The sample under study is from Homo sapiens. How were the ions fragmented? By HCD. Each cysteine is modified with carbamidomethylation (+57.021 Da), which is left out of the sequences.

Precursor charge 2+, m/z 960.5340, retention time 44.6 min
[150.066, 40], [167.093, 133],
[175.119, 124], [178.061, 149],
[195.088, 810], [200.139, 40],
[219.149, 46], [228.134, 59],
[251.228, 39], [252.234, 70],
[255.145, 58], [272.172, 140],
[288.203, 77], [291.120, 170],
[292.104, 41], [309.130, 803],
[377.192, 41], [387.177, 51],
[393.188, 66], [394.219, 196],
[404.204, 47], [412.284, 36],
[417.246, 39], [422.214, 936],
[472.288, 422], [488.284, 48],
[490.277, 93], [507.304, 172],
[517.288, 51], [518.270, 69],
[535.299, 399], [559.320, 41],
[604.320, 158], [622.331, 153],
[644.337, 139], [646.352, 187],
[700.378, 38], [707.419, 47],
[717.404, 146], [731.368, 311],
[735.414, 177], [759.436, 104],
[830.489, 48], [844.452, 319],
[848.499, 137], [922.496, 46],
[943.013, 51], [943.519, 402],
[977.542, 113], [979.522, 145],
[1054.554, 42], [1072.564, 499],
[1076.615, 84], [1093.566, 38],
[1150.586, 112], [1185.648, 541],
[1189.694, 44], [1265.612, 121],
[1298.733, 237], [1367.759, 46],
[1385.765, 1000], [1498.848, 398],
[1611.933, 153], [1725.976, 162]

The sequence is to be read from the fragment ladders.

The precursor appears at m/z 960.5340 with charge 2+; its neutral mass is 1919.053 Da.

Starting from water plus a proton (19.018), the y series reads from the C-terminus:
y1 175.119: +156.101 = R
y2 272.172: +97.053 = P
y4 472.288: +200.116 = a gap, perhaps L/I + S, or T + V
y6 644.337: +172.049 = a gap, perhaps D + G
y7 731.368: +87.031 = S
y8 844.452: +113.084 = L/I
y9 943.519: +99.067 = V
y10 1072.564: +129.045 = E
y11 1185.648: +113.084 = L/I
y12 1298.733: +113.085 = L/I
y13 1385.765: +87.032 = S
y14 1498.848: +113.083 = L/I
y15 1611.933: +113.085 = L/I
y16 1725.976: +114.043 = N
Last y ion to whole peptide (MH+): 194.08 = a gap, perhaps G + H

b ions in order from the N-terminus, measured from a proton (1.007):
b2 195.088: +194.081 = a gap, perhaps G + H
b3 309.130: +114.042 = N
b4 422.214: +113.084 = L/I
b5 535.299: +113.085 = L/I
b6 622.331: +87.032 = S
b7 735.414: +113.083 = L/I
b8 848.499: +113.085 = L/I
b9 977.542: +129.043 = E
b10 1076.615: +99.073 = V
b11 1189.694: +113.079 = L/I

So far the sequence reads <gap 194.081>NLLSLLEVLS<gap 172.049><gap 200.116>PR, with masses in place of the unread parts. L stands for leucine or isoleucine, which have the same mass.

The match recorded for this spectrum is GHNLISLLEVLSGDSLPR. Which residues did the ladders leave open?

194.081 = GH (calculated 194.080)
172.049 = GD (calculated 172.048)
200.116 = SL (calculated 200.116)
Calculated mass 1919.048 Da; observed 1919.053 Da.

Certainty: almost certain
Fragment assignments:
y1	175.119
y2	272.172
y4	472.288
y6	644.337
y7	731.368
y8	844.452
y9	943.519
y10	1072.564
y11	1185.648
y12	1298.733
y13	1385.765
y14	1498.848
y15	1611.933
y16	1725.976
b2	195.088
b3	309.130
b4	422.214
b5	535.299
b6	622.331
b7	735.414
b8	848.499
b9	977.542
b10	1076.615
b11	1189.694
y2-17	255.145
y10-18	1054.554
y13-18	1367.759
b3-18	291.120
b3-17	292.104
b4-18	404.204
b5-18	517.288
b5-17	518.270
b6-18	604.320
b7-18	717.404
b8-18	830.489
a2	167.093
a4	394.219
a5	507.304
a7	707.419
int NL-28	200.139
int NL	228.134